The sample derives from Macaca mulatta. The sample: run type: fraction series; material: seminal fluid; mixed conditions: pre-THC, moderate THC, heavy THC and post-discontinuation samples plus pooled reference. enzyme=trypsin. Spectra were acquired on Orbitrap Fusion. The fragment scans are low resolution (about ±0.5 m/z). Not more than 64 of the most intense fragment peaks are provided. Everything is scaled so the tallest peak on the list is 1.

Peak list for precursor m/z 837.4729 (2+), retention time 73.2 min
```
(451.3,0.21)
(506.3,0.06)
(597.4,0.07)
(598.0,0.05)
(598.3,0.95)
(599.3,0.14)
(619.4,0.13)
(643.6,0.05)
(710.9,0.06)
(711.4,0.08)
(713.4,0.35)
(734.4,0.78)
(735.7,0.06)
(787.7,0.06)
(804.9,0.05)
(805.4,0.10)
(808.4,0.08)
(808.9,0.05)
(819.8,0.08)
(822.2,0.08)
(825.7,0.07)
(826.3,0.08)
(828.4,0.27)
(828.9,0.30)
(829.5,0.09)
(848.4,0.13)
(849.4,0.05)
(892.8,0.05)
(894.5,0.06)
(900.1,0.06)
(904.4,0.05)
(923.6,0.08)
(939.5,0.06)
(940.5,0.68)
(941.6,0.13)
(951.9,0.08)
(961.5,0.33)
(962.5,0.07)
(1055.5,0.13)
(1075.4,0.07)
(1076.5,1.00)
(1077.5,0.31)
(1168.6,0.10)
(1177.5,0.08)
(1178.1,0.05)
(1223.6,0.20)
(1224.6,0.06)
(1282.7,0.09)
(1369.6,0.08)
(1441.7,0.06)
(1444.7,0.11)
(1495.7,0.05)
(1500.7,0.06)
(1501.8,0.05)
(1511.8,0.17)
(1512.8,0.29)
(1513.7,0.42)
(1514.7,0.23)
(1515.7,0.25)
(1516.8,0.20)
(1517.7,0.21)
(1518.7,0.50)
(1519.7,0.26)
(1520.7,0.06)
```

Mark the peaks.
451.3: y1, 598.3: y2, 713.4: y3, 826.3: y4, 940.5: y5, 1055.5: y6, 1168.6: y7, 1282.7: y8, 506.3: b2, 619.4: b3, 734.4: b4, 848.4: b5, 961.5: b6, 1076.5: b7, 1223.6: b8, 808.4: y4-18, 923.6: y5-17, 828.4: p-18^2, 599.3: y2 13C, 849.4: b5 13C, 941.6: y5 13C, 962.5: b6 13C, 1077.5: b7 13C, 1224.6: b8 13C

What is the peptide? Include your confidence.
(tmtpro)-SNLDNIDFK(tmtpro) (0.99)

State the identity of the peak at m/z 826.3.
The annotation at m/z 826.3 is y4, which stands for the last 4 residues (IDFK), charge 1+.

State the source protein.
Adenylosuccinate lyase (ADSL, H9Z5Q5), residues 67 to 75 (shared; other genes: 1).

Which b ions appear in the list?
b2, b3, b4, b5, b6, b7 and b8.

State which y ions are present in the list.
y1, y2, y3, y4, y5, y6, y7 and y8.